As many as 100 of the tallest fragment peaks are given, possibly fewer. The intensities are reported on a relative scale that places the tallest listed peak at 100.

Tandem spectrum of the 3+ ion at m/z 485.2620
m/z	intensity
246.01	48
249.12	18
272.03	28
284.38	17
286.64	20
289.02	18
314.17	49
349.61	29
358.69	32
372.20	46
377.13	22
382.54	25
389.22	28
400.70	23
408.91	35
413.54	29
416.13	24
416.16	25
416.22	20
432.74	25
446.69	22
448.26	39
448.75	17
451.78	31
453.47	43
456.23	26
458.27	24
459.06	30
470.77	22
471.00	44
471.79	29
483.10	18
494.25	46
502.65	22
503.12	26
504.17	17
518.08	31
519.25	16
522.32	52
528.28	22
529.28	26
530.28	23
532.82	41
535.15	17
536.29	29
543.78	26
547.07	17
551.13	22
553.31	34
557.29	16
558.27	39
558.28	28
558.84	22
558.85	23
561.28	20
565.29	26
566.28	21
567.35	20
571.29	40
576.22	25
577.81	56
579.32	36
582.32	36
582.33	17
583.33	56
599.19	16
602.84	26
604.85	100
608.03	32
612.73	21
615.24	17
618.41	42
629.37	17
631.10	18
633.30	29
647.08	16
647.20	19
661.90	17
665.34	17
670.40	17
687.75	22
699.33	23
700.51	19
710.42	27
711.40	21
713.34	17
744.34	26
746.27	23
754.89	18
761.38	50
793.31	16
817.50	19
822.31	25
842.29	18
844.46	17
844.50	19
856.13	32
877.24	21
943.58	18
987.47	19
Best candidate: SRQWWKDVVLH [strong]
Modifications: none; Molecular formula: C68H100N20O16; Theoretical neutral mass: 1452.7626 Da; Precursor mass error: +1.1 ppm; Matched intensity: 10%; Protein: Haloacid dehalogenase-like hydrolase domain-containing protein 3 (Hdhd3, Q9CYW4); Species: Mus musculus
Ions assigned:
- b3, 372.20
- y7++, 448.75
- b7++, 494.25
- b8++, 543.78
- b4, 558.27
- y5, 582.33
- y6, 710.42
- b5, 744.34
- b7, 987.47

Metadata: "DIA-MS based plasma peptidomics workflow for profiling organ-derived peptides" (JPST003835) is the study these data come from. This one is from Mus musculus. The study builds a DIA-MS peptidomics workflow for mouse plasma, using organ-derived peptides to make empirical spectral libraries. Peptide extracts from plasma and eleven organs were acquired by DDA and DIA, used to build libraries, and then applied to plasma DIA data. Conditions of this sample: material: liver; extract: endogenous peptide extract. The experiment did not involve protease digestion of the sample. Analysis was carried out on timsTOF HT.